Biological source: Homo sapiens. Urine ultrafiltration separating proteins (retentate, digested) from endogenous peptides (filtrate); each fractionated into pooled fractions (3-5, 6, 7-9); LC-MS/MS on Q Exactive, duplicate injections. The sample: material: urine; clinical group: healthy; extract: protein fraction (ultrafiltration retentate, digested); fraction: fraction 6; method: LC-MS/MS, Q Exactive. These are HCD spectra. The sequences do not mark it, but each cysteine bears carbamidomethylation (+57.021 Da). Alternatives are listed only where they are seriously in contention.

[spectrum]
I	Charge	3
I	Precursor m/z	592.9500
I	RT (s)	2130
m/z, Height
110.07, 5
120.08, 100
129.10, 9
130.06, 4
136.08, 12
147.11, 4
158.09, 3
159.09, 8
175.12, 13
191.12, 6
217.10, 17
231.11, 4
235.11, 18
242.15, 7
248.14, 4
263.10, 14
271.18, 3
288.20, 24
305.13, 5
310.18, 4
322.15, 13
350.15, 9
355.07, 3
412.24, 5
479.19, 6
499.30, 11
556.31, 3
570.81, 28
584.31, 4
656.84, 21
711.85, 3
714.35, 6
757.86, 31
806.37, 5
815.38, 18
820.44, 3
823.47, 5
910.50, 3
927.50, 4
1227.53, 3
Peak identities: 175.12 -> y(1) | 288.20 -> y(2) | 927.50 -> y(7) | 570.81 -> y(9)^2 | 656.84 -> y(11)^2 | 714.35 -> y(12)^2 | 757.86 -> y(13)^2 | 815.38 -> y(14)^2 | 263.10 -> b(2) | 158.09 -> y(1)-17 | 271.18 -> y(2)-17 | 806.37 -> y(14)-18^2 | 235.11 -> a(2) | 120.08 -> Imm-F | 136.08 -> Imm-Y
Possible peptides:
1. FDSDGDGRYSFLELR: 90%
Modifications: none
Monoisotopic mass: 1775.8115 Da
Error: +9.4 ppm
Bond coverage: 8 of 14